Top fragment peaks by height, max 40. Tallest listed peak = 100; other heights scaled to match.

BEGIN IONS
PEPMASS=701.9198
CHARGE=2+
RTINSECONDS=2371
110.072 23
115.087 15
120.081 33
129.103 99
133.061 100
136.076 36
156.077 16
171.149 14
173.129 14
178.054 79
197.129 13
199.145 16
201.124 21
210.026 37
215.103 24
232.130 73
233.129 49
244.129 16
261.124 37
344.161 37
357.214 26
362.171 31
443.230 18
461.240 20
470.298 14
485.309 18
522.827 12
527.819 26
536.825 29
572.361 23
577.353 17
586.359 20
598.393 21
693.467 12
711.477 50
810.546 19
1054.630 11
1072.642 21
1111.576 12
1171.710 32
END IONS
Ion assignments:
* 133.061 = y1 +N
* 232.130 = y2 +V
* 244.129 = b2 +KD
* 357.214 = b3 +I
* 485.309 = b4 +K
* 598.393 = b5 +L
* 711.477 = b6 +L
* 1072.642 = b9 +PYT
* 536.825 = b9^2
* 1171.710 = b10 +V
* 586.359 = b10^2
* 215.103 = y2-NH3
* 693.467 = b6-H2O
* 1054.630 = b9-H2O
* 527.819 = b9-H2O^2
* 577.353 = b10-H2O^2
* 171.149 = VV-CO internal
* 173.129 = TV-CO internal
* 199.145 = VV internal
* 201.124 = TV internal
* 233.129 = PY-CO internal
* 261.124 = PY internal
* 344.161 = PYT-H2O internal
* 362.171 = PYT internal
* 461.240 = PYTV internal
* 470.298 = DIKL internal
* 136.076 = imm Y
Peptide matches:
- KDIKLLPYTVVN - confident
Chemical formula: C66H111N15O18; Calculated monoisotopic mass: 1401.8232 Da; Mass error: +1.4 ppm; Backbone bonds with an ion: 8 of 11; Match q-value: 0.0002; Order taken from the database: K1-D2, P7-T9

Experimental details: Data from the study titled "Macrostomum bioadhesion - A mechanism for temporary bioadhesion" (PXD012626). The sample originates from Macrostomum lignano. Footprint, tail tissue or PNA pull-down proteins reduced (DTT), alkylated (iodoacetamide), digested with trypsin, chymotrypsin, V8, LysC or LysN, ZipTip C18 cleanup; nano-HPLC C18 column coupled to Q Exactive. Conditions of this sample: strain: DV1; material: tail tissue; extract: deglycosylated. Digest: Lys-N. For these measurements the instrument was Q Exactive and fragmentation was done by HCD.